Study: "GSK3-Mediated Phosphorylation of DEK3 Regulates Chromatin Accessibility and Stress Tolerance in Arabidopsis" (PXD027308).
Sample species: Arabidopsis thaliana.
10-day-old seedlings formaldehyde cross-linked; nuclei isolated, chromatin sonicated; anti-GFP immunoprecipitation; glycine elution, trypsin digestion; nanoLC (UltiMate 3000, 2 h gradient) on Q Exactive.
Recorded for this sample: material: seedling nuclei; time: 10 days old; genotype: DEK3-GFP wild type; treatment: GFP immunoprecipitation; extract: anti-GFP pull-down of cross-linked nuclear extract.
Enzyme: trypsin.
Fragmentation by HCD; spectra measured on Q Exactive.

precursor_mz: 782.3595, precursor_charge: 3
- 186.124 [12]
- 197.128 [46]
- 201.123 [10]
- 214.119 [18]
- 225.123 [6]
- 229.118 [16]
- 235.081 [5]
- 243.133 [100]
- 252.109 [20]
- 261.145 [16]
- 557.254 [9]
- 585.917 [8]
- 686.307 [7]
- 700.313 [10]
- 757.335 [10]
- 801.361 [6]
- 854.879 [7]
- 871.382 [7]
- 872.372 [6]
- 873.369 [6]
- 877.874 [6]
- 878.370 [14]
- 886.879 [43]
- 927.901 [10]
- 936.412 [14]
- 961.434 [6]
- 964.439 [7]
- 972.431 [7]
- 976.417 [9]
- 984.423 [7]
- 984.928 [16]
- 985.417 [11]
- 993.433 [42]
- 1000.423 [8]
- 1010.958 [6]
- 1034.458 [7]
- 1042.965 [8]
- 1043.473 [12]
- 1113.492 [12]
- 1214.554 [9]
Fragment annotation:
243.133 y2-H2O
886.879 b16++
993.433 b18++
252.109 b2
214.119 int(VN)
229.118 int(VE)
984.928 b18-NH3++
261.145 y2
936.412 b17++
878.370 b16-NH3++
1113.492 b9
186.124 int(VN-CO)
1043.473 b19++ iso1
700.313 b12++
201.123 int(VE-CO)
757.335 b13++
927.901 b17-NH3++
557.254 b9++
1214.554 b10
1042.965 b19++
1000.423 b8
1034.458 b19-NH3++
984.423 b18-H2O++
877.874 b16-H2O++
873.369 b7 iso1
872.372 b7
235.081 b2-NH3
Candidates: {"NHKEEM[+15.9949]SQLTGQNSGDVNVEI": "secure"}
Mods: oxidation on M6 | Formula: C94H153N29O39S | Share of listed intensity explained: 77% | Cleavages seen: 11 of 20 | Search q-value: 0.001 | From protein: Keratin, type I cytoskeletal 9 (KRT9, P35527) | Protein positions: 291-311 | Species: Homo sapiens | Termini: one end was not made by the enzyme